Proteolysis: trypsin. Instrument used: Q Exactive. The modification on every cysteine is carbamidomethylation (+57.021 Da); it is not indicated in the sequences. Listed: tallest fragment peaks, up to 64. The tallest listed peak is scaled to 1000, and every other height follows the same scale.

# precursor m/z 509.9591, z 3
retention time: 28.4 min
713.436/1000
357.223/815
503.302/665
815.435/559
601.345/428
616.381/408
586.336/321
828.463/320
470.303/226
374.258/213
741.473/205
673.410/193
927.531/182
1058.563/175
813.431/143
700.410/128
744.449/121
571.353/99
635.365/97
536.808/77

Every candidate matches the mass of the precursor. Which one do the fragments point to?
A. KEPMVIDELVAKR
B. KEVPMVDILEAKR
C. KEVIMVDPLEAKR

C, i.e. KEVIMVDPLEAKR.

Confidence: secure
Fragment assignments: 357.223 y6++, 374.258 y3+, 470.303 b4+, 503.302 y4+, 586.336 y10++, 601.345 b5+, 616.381 y5+, 700.410 b6+, 713.436 y6+, 815.435 b7+, 828.463 y7+, 927.531 y8+, 1058.563 y9+